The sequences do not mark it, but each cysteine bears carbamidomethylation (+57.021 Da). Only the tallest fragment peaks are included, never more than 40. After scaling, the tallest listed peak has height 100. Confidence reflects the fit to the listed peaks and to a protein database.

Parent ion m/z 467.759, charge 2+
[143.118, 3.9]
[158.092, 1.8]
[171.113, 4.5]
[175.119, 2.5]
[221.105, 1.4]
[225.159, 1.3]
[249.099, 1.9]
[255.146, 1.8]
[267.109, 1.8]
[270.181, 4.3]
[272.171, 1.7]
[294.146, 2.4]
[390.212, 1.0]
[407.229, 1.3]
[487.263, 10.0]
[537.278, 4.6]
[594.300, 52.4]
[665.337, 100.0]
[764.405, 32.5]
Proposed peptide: GLVAGFQSR [very high]
Monoisotopic mass: 933.5032 Da
Matched intensity: 90%
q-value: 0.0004
Explained peaks:
- y1, 175.119
- y3, 390.212
- y4, 537.278
- y5, 594.300
- y6, 665.337
- y7, 764.405
- b2, 171.113
- b3, 270.181
- y1-NH3, 158.092
- a2, 143.118

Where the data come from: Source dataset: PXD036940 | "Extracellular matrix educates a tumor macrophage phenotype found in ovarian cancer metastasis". Species: Homo sapiens. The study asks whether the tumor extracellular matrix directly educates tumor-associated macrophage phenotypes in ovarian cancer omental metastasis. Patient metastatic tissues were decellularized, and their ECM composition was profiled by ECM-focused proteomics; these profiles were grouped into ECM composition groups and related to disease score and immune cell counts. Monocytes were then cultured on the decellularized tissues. Sample details: clinical group: ovarian cancer metastasis; extract: ECM enrichment, urea solubilization, trypsin digest. Proteolysis was carried out with trypsin. Analysis was carried out on Q Exactive.